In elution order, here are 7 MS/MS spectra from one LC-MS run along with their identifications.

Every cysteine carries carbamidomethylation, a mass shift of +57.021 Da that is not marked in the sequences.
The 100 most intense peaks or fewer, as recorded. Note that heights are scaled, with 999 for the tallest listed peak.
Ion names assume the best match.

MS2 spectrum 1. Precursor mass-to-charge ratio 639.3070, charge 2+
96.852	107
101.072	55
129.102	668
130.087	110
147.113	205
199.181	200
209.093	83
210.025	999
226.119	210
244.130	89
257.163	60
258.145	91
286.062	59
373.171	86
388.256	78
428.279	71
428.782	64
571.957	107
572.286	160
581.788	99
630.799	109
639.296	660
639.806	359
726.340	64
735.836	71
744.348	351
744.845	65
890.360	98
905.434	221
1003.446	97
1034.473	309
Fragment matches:
  147.113 y1
  388.256 y3
  905.434 y7
  1034.473 y8
  581.788 y9++
  244.130 b2
  373.171 b3
  890.360 b7
  1003.446 b8
  129.102 y1-H2O
  130.087 y1-NH3
  257.163 y2-H2O
  258.145 y2-NH3
  226.119 b2-H2O
  630.799 prec-NH3++
  101.072 imm(Q)
Assignment: DKECEEVLQK
Match confidence: firm, 99%
Precursor error: +2.0 ppm; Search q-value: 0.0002; Measured neutral mass: 1276.599 Da

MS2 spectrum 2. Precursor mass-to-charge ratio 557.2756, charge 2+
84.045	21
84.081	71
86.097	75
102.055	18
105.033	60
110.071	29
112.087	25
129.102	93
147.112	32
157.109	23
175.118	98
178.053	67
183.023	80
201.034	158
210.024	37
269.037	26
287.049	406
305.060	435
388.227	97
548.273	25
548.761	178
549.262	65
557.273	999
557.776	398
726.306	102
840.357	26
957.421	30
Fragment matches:
  175.118 y1
  388.227 y3
  726.306 b6
  840.357 b7
  157.109 y1-H2O
  548.273 prec-H2O++
  548.761 prec-NH3++
  557.273 prec++
  112.087 imm(R-NH3)
  549.262 prec-NH3++ 13C
  557.776 prec++ 13C
Assignment: RFYSGDNVR
Match confidence: good, 90%
Precursor error: +0.3 ppm; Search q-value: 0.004; Measured neutral mass: 1112.537 Da

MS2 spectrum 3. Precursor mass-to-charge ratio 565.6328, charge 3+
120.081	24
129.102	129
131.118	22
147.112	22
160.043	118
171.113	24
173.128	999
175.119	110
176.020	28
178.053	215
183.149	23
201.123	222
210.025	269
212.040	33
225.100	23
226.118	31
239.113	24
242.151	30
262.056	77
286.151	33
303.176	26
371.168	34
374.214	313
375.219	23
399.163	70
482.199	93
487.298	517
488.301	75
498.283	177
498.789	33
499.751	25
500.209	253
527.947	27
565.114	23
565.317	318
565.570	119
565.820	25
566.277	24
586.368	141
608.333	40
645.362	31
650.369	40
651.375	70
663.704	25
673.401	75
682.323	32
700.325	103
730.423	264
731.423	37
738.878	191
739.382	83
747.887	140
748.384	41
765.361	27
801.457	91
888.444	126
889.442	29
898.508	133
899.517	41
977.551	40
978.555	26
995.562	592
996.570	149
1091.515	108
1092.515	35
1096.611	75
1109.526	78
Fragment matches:
  175.119 y1
  303.176 y2
  374.214 y3
  487.298 y4
  586.368 y5
  673.401 y6
  730.423 y7
  801.457 y8
  898.508 y9
  995.562 y10
  498.283 y10++
  1096.611 y11
  747.887 y15++
  201.123 b2
  700.325 b7
  1109.526 b12
  286.151 y2-NH3
  977.551 y10-H2O
  608.333 y12-H2O++
  738.878 y15-H2O++
  1091.515 b12-H2O
  173.128 a2
  225.100 int(SH)
  226.118 int(PAG)
  239.113 int(HT)
  399.163 int(SSSH)
  375.219 y3 13C
  488.301 y4 13C
  498.789 y10++ 13C
  731.423 y7 13C
  739.382 y15-H2O++ 13C
  748.384 y15++ 13C
  899.517 y9 13C
  978.555 y10-H2O 13C
  996.570 y10 13C
  1092.515 b12-H2O 13C
Assignment: SLSSSHTPPAGSVLAQR
Match confidence: firm, 99%
Precursor error: +1.1 ppm; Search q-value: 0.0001; Measured neutral mass: 1693.877 Da

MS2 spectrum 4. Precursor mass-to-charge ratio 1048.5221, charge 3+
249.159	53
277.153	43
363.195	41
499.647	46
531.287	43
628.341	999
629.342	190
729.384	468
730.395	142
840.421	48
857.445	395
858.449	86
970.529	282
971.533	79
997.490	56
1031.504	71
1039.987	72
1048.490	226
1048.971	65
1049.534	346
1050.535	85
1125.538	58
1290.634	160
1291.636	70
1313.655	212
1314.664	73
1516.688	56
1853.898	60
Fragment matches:
  363.195 y3
  531.287 y5
  628.341 y6
  729.384 y7
  857.445 y8
  970.529 y9
  1313.655 y12
  1853.898 y17
  277.153 b2
  1290.634 b12
  840.421 y8-NH3
  1031.504 b9-H2O
  249.159 a2
  629.342 y6 13C
  858.449 y8 13C
  971.533 y9 13C
  1291.636 b12 13C
  1314.664 y12 13C
Assignment: YLEQTSAKQPGSPETNVDDLLQTPPATSR
Match confidence: good, 90%
Precursor error: +0.8 ppm; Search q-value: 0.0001; Measured neutral mass: 3142.544 Da

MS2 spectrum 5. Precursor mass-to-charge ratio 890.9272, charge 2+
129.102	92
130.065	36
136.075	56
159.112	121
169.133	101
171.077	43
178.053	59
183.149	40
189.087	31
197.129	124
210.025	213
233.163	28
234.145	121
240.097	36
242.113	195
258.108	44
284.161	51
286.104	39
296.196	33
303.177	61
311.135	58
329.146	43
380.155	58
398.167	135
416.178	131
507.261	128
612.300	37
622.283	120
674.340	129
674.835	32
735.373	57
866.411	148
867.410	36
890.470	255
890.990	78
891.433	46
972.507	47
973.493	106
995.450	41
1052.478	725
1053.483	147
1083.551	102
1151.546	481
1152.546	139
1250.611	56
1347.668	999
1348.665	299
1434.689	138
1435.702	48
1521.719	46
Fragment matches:
  234.145 y2
  507.261 y4
  622.283 y5
  735.373 y6
  866.411 y7
  995.450 y8
  1052.478 y9
  1151.546 y10
  1250.611 y11
  1347.668 y12
  674.340 y12++
  1434.689 y13
  1521.719 y14
  129.102 y1-H2O
  242.113 b3-H2O
  329.146 b4-H2O
  416.178 b5-H2O
  612.300 b7-H2O
  169.133 int(PV-CO)
  171.077 int(ST-H2O)
  189.087 int(ST)
  197.129 int(PV)
  284.161 int(SPV)
  296.196 int(PVV)
  674.835 y12++ 13C
  867.410 y7 13C
  1053.483 y9 13C
  1152.546 y10 13C
  1348.665 y12 13C
  1435.702 y13 13C
Assignment: ASTSSPVVGEMLDCISK
Match confidence: firm, 99%
Precursor error: +0.9 ppm; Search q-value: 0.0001; Measured neutral mass: 1779.840 Da

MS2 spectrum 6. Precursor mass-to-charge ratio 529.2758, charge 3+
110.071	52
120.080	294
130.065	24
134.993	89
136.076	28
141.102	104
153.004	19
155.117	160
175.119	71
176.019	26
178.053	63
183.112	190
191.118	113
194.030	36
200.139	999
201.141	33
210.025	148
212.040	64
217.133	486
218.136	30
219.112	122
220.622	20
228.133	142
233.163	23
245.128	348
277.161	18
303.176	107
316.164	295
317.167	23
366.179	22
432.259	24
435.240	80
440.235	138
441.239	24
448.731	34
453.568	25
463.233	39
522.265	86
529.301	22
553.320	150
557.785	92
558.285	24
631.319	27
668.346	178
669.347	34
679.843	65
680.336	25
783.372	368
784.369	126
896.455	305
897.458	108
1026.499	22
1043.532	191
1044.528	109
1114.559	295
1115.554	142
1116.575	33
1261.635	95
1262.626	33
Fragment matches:
  175.119 y1
  303.176 y2
  440.235 y3
  220.622 y3++
  553.320 y4
  277.161 y4++
  668.346 y5
  783.372 y6
  896.455 y7
  448.731 y7++
  1043.532 y8
  522.265 y8++
  1114.559 y9
  557.785 y9++
  1261.635 y10
  631.319 y10++
  679.843 y11++
  453.568 y11+++
  228.133 b2
  1026.499 y8-NH3
  200.139 a2
  191.118 int(FA-CO)
  217.133 int(PF-CO)
  219.112 int(FA)
  245.128 int(PF)
  316.164 int(PFA)
  366.179 int(FAF)
  463.233 int(PFAF)
  110.071 imm(H)
  120.080 imm(F)
  201.141 a2 13C
  218.136 int(PF-CO) 13C
  317.167 int(PFA) 13C
  441.239 y3 13C
  558.285 y9++ 13C
  669.347 y5 13C
  784.369 y6 13C
  897.458 y7 13C
  1044.528 y8 13C
  1115.554 y9 13C
Assignment: NIPFAFLDDIHQR
Match confidence: firm, 99%
Precursor error: +0.4 ppm; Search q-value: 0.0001; Measured neutral mass: 1584.806 Da

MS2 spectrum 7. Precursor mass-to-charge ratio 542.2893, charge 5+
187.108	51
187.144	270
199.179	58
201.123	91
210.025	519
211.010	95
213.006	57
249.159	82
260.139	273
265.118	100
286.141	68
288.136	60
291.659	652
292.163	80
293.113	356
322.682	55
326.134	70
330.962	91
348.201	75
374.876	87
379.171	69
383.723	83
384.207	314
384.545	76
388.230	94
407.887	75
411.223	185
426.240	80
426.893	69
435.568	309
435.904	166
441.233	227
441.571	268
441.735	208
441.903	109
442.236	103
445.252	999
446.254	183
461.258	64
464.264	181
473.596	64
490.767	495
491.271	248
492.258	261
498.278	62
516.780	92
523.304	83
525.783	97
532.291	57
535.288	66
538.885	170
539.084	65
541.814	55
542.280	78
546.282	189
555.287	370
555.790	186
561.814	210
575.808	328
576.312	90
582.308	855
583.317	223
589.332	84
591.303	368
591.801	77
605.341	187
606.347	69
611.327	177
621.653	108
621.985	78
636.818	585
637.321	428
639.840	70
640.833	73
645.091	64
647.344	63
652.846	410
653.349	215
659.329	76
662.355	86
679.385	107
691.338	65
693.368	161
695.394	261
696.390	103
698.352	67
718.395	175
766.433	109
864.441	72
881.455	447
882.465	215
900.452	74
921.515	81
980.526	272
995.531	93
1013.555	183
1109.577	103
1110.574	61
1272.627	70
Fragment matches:
  388.230 y4
  445.252 y5
  582.308 y6
  291.659 y6++
  695.394 y7
  348.201 y7++
  766.433 y8
  383.723 y8++
  881.455 y9
  441.233 y9++
  980.526 y10
  490.767 y10++
  1109.577 y11
  555.287 y11++
  1272.627 y12
  636.818 y12++
  693.368 y13++
  379.171 b3
  492.258 b4
  605.341 b5
  1013.555 b9
  575.808 b10++
  384.207 b10+++
  611.327 b11++
  407.887 b11+++
  441.571 b12+++
  718.395 b13++
  864.441 b15++
  546.282 y11-H2O++
  995.531 b9-H2O
  498.278 b9-H2O++
  652.846 b12-H2O++
  464.264 a4
  538.885 prec-NH3^5
  265.118 int(YE-CO)
  286.141 int(VDA)
  293.113 int(YE)
  292.163 y6++ 13C
  384.545 b10+++ 13C
  441.735 y9++ 13C
  441.903 b12+++ 13C
  442.236 b12+++ 13C2
  446.254 y5 13C
  491.271 y10++ 13C
  539.084 prec-NH3^5 13C
  555.790 y11++ 13C
  576.312 b10++ 13C
  583.317 y6 13C
  606.347 b5 13C
  637.321 y12++ 13C
  653.349 b12-H2O++ 13C
  882.465 y9 13C
  1110.574 y11 13C
Assignment: [Acetyl]-AQHLLHGTLHATIYEVDALHGGGVR
Match confidence: firm, 99%
Precursor error: +4.1 ppm; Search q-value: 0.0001; Measured neutral mass: 2706.410 Da

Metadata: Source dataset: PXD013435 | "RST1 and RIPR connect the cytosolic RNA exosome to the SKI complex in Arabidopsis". Taxonomy: Arabidopsis thaliana. The digest was prepared with trypsin. The instrument was Q Exactive.